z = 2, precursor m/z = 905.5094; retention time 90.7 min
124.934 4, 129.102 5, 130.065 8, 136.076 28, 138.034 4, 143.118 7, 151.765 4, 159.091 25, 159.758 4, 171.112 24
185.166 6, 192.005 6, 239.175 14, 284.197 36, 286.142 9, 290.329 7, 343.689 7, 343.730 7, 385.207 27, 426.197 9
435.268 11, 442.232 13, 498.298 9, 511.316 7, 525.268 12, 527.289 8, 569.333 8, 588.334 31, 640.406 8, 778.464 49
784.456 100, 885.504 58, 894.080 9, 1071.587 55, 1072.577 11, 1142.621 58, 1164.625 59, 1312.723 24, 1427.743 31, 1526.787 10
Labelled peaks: 588.334 y6 | 784.456 y8 | 885.504 y9 | 1071.587 y10 | 1142.621 y11 | 1312.723 y13 | 1427.743 y14 | 171.112 b2 | 284.197 b3 | 129.102 y1-18 | 527.289 y10-18(2+) | 143.118 a2 | 286.142 int N[Deamidated]GL | 385.207 int GIVN[Deamidated] | 426.197 int PVGGD | 525.268 int PVGGDV | 159.091 imm(W) | 1072.577 y10 13C
Call: IGIVN[Deamidated]GLAWTPVGGDVLK (99%)
PTMs: deamidation on N5
Molecular formula: C84H136N20O24
Calculated monoisotopic mass: 1809.0036 Da
Error: +0.3 ppm
Share of listed intensity explained: 65%
Bond coverage: 9 of 17
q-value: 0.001
Protein: Lon protease (lon, P55995)
Protein positions: 639-656
Neutral mass: 1809.004 Da
Order not shown by the fragments: I1-G2, G6-L7, P11-V12, G13-K18

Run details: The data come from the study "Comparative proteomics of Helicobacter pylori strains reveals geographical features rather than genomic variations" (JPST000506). Sample details: organism: Helicobacter pylori. The proteins underwent trypsin digestion.